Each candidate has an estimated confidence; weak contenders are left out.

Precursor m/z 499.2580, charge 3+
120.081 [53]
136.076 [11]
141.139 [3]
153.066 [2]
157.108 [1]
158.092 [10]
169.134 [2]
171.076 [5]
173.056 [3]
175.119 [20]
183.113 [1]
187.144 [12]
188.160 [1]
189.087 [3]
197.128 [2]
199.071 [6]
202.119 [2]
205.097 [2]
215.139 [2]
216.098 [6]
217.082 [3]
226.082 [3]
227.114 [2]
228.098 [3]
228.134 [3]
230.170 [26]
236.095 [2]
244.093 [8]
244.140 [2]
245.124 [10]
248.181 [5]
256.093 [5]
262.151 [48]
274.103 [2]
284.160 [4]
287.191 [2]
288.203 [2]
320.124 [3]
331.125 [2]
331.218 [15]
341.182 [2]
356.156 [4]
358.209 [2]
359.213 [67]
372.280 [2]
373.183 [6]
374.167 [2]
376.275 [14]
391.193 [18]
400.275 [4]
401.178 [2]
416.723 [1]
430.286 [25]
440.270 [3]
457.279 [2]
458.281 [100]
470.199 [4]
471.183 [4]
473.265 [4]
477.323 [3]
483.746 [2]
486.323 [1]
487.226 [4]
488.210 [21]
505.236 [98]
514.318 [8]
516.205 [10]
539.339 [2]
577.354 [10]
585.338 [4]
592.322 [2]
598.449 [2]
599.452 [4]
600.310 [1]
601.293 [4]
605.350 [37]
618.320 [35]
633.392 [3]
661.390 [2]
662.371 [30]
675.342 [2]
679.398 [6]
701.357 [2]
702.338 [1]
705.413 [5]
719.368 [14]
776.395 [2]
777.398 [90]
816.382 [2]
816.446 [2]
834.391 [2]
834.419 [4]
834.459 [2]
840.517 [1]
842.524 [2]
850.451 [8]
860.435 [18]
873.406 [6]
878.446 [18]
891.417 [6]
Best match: (+229.16)-EVFGDTLNESR - secure
Theoretical neutral mass: 1494.7517 Da; Bond coverage: 10 of 10; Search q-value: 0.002; Protein: GH08630p (Ktl, Q9VDH3); Protein positions: 146-156; Species: Drosophila melanogaster; Measured neutral mass: 1494.752 Da
Identified fragments:
ion	m/z
F immonium	120.081
y1-H2O	157.108
y1-NH3	158.092
int(GD)	173.056
y1	175.119
int(TL-CO)	187.144
int(DT-CO)	189.087
int(TL-H2O)	197.128
int(DT-H2O)	199.071
int(FG)	205.097
int(TL)	215.139
int(NE-CO)	216.098
int(DT)	217.082
int(NE-H2O)	226.082
int(LN)	228.134
cleaved tag	230.170
int(NE)	244.093
y2-H2O	244.140
y2-NH3	245.124
int(GDT-H2O)	256.093
y2	262.151
int(GDT)	274.103
int(FGD)	320.124
int(NES)	331.125
a1	331.218
b1	359.213
y3-H2O	373.183
y3-NH3	374.167
y3	391.193
a2	430.286
b2-H2O	440.270
b2	458.281
y4-H2O	487.226
y4-NH3	488.210
y4	505.236
a3	577.354
y5-H2O	600.310
y5-NH3	601.293
b3	605.350
y5	618.320
b4	662.371
y6-H2O	701.357
y6-NH3	702.338
y6	719.368
b5	777.398
y7-H2O	816.382
y7	834.391
a6	850.451
b6-H2O	860.435
y8-H2O	873.406
b6	878.446
y8	891.417

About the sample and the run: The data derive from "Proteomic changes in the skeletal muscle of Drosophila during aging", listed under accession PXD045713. Sample: Drosophila melanogaster. Experimental condition: run type: fraction series; strain: w1118; material: thorax (skeletal muscle), male; mixed conditions: age 1 week and 8 weeks; fraction: 7. Digested with trypsin. The instrument was Orbitrap Fusion, and the fragmentation method was HCD.